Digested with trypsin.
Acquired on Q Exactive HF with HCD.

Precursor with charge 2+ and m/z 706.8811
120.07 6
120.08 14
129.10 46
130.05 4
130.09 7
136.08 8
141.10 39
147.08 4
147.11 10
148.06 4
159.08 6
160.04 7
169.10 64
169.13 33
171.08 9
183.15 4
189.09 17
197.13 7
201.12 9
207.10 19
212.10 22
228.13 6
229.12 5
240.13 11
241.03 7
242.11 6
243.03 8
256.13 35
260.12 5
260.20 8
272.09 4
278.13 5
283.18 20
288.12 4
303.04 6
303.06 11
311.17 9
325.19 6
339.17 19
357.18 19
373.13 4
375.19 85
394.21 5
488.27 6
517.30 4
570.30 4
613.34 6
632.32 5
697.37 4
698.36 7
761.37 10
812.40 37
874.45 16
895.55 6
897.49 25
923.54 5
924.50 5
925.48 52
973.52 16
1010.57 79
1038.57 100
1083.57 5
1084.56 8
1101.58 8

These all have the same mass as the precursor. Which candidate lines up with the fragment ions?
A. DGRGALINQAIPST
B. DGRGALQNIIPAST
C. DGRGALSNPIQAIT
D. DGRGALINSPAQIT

B
The b and y ion matches total 5 for A, 10 for B, 2 for C and 2 for D.

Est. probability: 99%
Assigned peaks: 120.07 y1; 189.09 y2-H2O; 207.10 y2; 256.13 int(PAS); 260.12 y3-H2O; 278.13 y3; 357.18 y4-H2O; 375.19 y4; 488.27 y5; 570.30 b6; 698.36 b7; 812.40 b8; 897.49 a9; 925.48 b9; 1010.57 a10; 1038.57 b10